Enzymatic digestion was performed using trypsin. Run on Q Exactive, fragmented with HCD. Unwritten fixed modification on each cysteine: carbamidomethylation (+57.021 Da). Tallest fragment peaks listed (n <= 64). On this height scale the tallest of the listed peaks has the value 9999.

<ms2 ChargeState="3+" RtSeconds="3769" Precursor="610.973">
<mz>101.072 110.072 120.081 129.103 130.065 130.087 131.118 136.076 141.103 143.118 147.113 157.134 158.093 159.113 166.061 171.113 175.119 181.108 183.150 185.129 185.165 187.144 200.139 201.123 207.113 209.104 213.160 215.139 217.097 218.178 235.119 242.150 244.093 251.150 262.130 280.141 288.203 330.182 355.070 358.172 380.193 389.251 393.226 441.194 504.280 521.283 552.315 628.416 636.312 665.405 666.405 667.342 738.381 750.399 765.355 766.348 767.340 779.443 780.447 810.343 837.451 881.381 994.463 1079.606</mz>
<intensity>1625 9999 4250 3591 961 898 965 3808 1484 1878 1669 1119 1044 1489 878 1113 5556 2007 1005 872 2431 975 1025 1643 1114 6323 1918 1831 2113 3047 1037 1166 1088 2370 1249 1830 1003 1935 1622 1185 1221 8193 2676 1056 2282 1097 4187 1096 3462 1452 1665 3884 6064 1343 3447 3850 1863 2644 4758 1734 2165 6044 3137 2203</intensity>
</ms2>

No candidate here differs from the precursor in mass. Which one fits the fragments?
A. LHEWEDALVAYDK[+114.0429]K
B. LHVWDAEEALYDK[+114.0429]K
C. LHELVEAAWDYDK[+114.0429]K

(A)
The number of matched b and y ions is 12 for A, 5 for B and 6 for C.

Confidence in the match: firm
Identified fragments: [(147.113, "y1"), (389.251, "y2"), (504.280, "y3"), (667.342, "y4"), (738.381, "y5"), (837.451, "y6"), (251.150, "b2"), (380.193, "b3"), (810.343, "b6"), (881.381, "b7"), (441.194, "b7^2"), (994.463, "b8"), (129.103, "y1-H2O"), (130.087, "y1-NH3"), (110.072, "imm. H"), (136.076, "imm. Y")]